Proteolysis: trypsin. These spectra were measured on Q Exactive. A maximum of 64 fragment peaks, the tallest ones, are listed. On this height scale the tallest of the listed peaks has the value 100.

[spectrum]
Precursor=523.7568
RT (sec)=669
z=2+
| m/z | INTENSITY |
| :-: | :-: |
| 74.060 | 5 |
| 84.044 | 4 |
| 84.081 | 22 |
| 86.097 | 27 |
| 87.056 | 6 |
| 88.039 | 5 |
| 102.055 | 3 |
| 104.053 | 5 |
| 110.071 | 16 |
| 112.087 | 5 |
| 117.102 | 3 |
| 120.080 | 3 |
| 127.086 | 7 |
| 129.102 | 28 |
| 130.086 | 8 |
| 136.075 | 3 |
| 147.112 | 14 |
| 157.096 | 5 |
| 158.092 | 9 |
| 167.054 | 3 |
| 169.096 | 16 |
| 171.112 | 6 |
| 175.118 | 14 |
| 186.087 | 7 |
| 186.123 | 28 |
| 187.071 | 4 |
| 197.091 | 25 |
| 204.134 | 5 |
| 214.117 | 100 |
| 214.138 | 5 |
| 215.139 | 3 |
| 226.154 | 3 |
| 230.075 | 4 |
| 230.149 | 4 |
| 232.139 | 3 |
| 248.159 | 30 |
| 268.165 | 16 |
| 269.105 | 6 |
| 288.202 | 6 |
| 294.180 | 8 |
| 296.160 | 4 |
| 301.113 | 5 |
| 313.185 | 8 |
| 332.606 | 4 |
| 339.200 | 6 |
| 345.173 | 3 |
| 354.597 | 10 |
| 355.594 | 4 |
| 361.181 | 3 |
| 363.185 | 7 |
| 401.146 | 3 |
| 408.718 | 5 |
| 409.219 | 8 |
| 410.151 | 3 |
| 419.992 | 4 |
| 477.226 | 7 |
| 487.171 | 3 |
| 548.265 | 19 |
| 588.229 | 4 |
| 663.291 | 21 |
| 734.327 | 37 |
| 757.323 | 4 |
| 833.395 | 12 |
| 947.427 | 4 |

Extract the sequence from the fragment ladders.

The 2+ precursor ion, m/z 523.7568, has neutral mass 1045.499 Da.

Reading the y ions from the C-terminus, with water plus a proton (19.018) as the start:
y1 147.112: +128.094 = K
y2 248.159: +101.047 = T
y3 363.185: +115.026 = D
y4 477.226: +114.041 = N
y5 548.265: +71.039 = A
y6 663.291: +115.026 = D
y7 734.327: +71.036 = A
y8 833.395: +99.068 = V
Remainder from the last y ion to MH+: 213.11 = tentatively G + R, or N + V, order unknown

Reading from the N-terminal end, the b series starts at a proton (1.007):
b2 214.117: +213.110 = tentatively G + R, or N + V, order unknown
b3 313.185: +99.068 = V

What the steps support is {213.110}VADANDTK; they leave the rest open.

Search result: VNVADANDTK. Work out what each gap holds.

VN weighs 213.111, for the gap of 213.110.
Its calculated mass is 1045.504 Da, and the precursor gives 1045.499.

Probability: 0.99
Identified fragments: y1 = 147.11, y2 = 248.16, y3 = 363.19, y4 = 477.23, y5 = 548.27, y6 = 663.29, y7 = 734.33, y8 = 833.40, b2 = 214.12, b3 = 313.19, y1-H2O = 129.10, y1-NH3 = 130.09, y2-H2O = 230.15, y3-H2O = 345.17, b2-NH3 = 197.09, b3-NH3 = 296.16, a2 = 186.12, int AN-CO = 158.09, int VA = 171.11, int AN = 186.09, int AD = 187.07, int ND = 230.08, int DAN = 301.11, imm T = 74.06, imm K-NH3 = 84.08, imm N = 87.06, imm D = 88.04